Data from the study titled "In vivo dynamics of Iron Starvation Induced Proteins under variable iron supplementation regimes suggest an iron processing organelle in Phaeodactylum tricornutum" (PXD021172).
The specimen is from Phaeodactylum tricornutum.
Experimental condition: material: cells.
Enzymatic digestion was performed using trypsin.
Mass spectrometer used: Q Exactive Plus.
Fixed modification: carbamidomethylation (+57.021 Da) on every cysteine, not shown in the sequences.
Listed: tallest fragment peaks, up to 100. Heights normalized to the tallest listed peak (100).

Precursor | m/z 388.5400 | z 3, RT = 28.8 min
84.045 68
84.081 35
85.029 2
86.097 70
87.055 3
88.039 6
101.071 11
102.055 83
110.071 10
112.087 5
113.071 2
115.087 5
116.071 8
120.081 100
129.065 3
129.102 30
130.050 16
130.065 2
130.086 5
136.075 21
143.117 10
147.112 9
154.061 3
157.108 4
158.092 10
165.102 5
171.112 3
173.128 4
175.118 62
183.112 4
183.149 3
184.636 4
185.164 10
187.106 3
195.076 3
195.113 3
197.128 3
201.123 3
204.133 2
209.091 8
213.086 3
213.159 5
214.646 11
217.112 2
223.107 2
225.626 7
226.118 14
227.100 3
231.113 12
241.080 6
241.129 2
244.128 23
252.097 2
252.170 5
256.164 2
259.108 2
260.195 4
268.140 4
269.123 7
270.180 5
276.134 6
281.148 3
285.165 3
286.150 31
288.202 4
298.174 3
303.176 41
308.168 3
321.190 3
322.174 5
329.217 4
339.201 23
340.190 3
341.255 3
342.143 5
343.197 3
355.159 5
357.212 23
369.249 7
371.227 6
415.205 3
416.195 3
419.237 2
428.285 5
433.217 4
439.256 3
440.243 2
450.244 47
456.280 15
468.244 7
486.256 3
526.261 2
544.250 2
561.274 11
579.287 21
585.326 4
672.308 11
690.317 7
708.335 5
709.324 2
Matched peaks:
  175.118 y1 +R
  303.176 y2 +Q
  450.244 y3 +F
  225.626 y3++
  579.287 y4 +E
  708.335 y5 +E
  244.128 b2 +DK
  357.212 b3 +L
  456.280 b4 +V
  585.326 b5 +E
  157.108 y1-H2O
  158.092 y1-NH3
  285.165 y2-H2O
  286.150 y2-NH3
  433.217 y3-NH3
  217.112 y3-NH3++
  561.274 y4-H2O
  690.317 y5-H2O
  226.118 b2-H2O
  227.100 b2-NH3
  339.201 b3-H2O
  439.256 b4-NH3
  88.039 a1
  329.217 a3
  428.285 a4
  185.164 int(LV-CO)
  213.159 int(LV)
  276.134 int(FQ)
  341.255 int(KLV)
  84.045 imm E-H2O
  84.081 imm K-NH3
  86.097 imm L/I
  101.071 imm Q
  102.055 imm E
  112.087 imm R-NH3
  120.081 imm F
Best hit: DKLVEEFQR (prob. 0.99)
Chemical formula: C51H82N14O17 | Calculated monoisotopic mass: 1162.5982 Da | Bond coverage: 7 of 8 | Protein match: EF-hand domain-containing protein (PHATRDRAFT_55097, B7GBS5)